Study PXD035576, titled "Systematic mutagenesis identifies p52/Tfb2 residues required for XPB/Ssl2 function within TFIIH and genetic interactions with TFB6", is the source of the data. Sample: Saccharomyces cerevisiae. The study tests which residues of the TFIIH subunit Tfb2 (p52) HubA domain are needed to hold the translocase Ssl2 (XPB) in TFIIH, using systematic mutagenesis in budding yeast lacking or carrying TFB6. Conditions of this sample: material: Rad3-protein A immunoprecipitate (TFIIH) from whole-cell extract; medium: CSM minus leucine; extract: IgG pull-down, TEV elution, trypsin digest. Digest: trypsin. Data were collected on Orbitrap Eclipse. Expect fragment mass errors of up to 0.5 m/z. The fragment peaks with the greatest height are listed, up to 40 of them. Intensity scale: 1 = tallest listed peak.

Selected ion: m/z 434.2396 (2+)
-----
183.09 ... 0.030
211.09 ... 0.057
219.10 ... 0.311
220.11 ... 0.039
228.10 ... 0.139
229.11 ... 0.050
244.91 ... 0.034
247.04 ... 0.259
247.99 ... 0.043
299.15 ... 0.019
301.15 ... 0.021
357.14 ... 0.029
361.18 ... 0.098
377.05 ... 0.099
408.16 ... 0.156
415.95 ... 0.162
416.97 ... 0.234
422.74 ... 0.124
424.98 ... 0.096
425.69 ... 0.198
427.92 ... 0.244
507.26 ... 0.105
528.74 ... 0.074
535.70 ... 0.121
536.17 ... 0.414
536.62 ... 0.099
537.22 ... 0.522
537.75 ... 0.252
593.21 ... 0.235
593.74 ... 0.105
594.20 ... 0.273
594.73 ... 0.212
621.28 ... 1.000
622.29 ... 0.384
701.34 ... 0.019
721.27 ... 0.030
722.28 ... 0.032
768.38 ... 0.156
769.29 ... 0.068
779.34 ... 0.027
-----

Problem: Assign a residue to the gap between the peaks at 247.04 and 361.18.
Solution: That is a gap of 114.14, so it matches asparagine (N) (residue mass 114.04).

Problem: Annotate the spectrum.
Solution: 408.16 (y3 +FNK); 507.26 (y4 +V); 621.28 (y5 +N); 768.38 (y6 +F); 247.04 (b2 +VF); 361.18 (b3 +N); 721.27 (b6 +VFN); 219.10 (a2); 622.29 (y5 isotope); 769.29 (y6 isotope)

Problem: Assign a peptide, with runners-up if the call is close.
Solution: VFNVFNK
Posterior probability: 0.98

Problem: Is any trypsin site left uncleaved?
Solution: Missed cleavages: none.

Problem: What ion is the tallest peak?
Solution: Ion: y5. m/z: 621.28. Corresponds to the last 5 residues (NVFNK), charge 1+.